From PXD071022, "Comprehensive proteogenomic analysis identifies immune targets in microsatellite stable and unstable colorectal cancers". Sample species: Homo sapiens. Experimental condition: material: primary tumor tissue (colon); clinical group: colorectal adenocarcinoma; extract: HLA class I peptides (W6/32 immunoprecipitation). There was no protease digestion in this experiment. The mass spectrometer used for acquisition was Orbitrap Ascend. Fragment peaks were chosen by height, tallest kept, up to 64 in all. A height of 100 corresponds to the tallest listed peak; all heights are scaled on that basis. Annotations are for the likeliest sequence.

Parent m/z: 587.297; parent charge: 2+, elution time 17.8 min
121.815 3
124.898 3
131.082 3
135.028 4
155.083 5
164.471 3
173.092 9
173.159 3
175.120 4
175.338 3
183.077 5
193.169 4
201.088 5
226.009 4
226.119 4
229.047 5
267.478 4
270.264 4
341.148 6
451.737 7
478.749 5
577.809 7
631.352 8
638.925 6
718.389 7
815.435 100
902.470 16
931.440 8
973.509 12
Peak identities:
173.09  a2
175.12  y1
183.08  b2-H2O
201.09  b2
341.15  b4-H2O
451.74  y8²⁺
478.75  y9-NH3²⁺
631.35  y5
718.39  y6
815.44  y7
902.47  y8
973.51  y9
Hits:
1. EAASPSQTVQR, secure
Elemental formula: C47H80N16O19 | Backbone bonds with an ion: 6 of 10 | Measured neutral mass: 1172.579 Da